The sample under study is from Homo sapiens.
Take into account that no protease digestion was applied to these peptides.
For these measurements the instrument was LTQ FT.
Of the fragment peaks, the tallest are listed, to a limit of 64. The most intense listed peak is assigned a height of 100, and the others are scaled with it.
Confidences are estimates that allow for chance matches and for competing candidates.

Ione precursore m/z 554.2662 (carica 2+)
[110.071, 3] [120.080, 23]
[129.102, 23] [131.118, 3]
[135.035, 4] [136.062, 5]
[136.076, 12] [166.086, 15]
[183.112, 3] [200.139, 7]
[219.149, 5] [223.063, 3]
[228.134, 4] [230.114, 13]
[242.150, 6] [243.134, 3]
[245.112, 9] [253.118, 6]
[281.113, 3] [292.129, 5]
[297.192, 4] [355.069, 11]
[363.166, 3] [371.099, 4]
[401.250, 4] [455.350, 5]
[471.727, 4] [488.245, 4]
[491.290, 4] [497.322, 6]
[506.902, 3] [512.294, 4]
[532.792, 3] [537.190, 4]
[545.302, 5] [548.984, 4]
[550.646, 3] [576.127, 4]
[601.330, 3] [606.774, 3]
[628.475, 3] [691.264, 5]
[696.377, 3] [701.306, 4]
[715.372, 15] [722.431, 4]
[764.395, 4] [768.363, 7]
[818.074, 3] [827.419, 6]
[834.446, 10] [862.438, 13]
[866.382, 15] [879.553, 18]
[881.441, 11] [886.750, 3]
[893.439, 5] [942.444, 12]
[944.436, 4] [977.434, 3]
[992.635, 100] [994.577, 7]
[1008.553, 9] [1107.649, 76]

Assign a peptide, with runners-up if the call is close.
{"LQNRPSMDF": "99%"}

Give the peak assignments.
y1 166.086, y2 281.113, y7 866.382, b2 242.150, b4 512.294, b6 696.377, b7 827.419, b8 942.444, b8^2+ 471.727, imm. F 120.080

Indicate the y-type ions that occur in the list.
y1, y2 and y7.